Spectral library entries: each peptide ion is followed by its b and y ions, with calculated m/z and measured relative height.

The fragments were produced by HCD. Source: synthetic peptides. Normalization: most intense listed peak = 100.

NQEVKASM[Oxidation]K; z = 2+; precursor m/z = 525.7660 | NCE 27
147.11 17 y1
243.11 69 b2
294.15 7 y2
372.15 42 b3
381.18 15 y3
404.72 6 y7++
452.22 32 y4
468.74 31 y8++
471.22 18 b4
580.31 37 y5
599.31 2 b5
670.35 5 b6
679.38 46 y6
757.38 3 b7
808.42 100 y7
904.42 6 b8
936.48 2 y8

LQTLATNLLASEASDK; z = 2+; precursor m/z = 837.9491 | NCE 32
147.11 8 y1
242.15 100 b2
262.14 10 y2
343.20 57 b3
349.17 18 y3
420.21 26 y4
456.28 5 b4
527.32 6 b5
549.25 16 y5
636.28 49 y6
707.32 59 y7
742.41 2 b7
781.41 2 y15++
820.40 58 y8
855.49 5 b8
933.49 23 y9
1047.53 33 y10
1148.58 66 y11
1219.62 68 y12
1332.70 27 y13
1433.75 59 y14

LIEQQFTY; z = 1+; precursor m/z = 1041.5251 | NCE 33
182.08 11 y1
227.18 100 b2
283.13 34 y2
356.22 53 b3
430.20 7 y3
484.28 53 b4
558.26 8 y4
612.34 53 b5
686.31 3 y5
759.40 18 b6
860.45 13 b7

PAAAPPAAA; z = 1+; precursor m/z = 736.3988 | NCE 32
169.10 5 b2
240.13 9 b3
311.17 8 b4
329.18 10 y4
408.22 12 b5
426.23 100 y5
497.27 3 y6
505.28 2 b6
576.31 4 b7
647.35 5 b8

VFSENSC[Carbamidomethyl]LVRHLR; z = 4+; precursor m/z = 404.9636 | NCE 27
175.12 9 y1
247.14 13 b2
288.20 2 y2
291.19 3 y4++
318.52 2 y7+++
334.18 3 b3
340.72 15 y5++
347.53 6 y8+++
397.26 46 y6++
425.26 4 y3
457.57 4 y11+++
463.22 2 b4
477.28 41 y7++
506.59 3 y12+++
520.79 47 y8++
577.26 3 b5
577.81 100 y9++
642.34 48 y10++
664.29 2 b6
685.85 57 y11++

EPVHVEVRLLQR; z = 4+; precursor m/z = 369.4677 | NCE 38
175.12 19 y1
227.10 100 b2
303.18 6 y2
343.23 2 y5++
383.90 19 y9+++
392.76 27 y6++
416.26 7 y3
449.27 1 y11+++
457.28 18 y7++
506.82 35 y8++
529.35 9 y4
575.35 12 y9++
624.88 2 y10++

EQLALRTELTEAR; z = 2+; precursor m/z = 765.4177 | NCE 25
175.12 17 y1
246.16 100 y2
258.11 9 b2
371.19 4 b3
442.23 2 b4
476.25 4 y4
544.81 2 y9++
580.33 2 y10++
589.33 19 y5
636.87 4 y11++
642.84 2 b11++
700.90 60 y12++
711.41 4 b6
718.37 4 y6
819.42 13 y7
941.51 13 b8
1054.59 4 b9
1284.68 70 b11
1355.72 9 b12